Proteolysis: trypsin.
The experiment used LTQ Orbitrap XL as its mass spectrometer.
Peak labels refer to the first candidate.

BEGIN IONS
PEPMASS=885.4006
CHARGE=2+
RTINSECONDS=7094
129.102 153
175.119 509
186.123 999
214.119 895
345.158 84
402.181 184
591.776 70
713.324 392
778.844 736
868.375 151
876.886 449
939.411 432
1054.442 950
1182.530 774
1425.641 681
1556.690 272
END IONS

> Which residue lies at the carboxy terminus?
It is arginine (R).

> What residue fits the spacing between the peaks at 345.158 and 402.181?
The gap amounts to 57.023; the matching residue is glycine (G) at residue mass 57.021.

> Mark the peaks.
175.12 y1 +R, 868.38 y7, 939.41 y8 +A, 1054.44 y9 +D, 1182.53 y10 +K, 591.78 y10++, 1425.64 y12 +GW, 713.32 y12++, 1556.69 y13 +M, 778.84 y13++, 214.12 b2 +NV, 345.16 b3 +M, 402.18 b4 +G, 186.12 a2, 876.89 prec-NH3++

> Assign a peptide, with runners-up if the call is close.
1. NVMGWKDANSTEFDR, 0.99

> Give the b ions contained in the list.
b2, b3 and b4.

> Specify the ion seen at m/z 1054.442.
The peak at m/z 1054.442 belongs to y9, i.e. the last 9 residues (DANSTEFDR), charge 1+.

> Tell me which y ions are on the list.
y1, y7, y8, y9, y10, y12 and y13.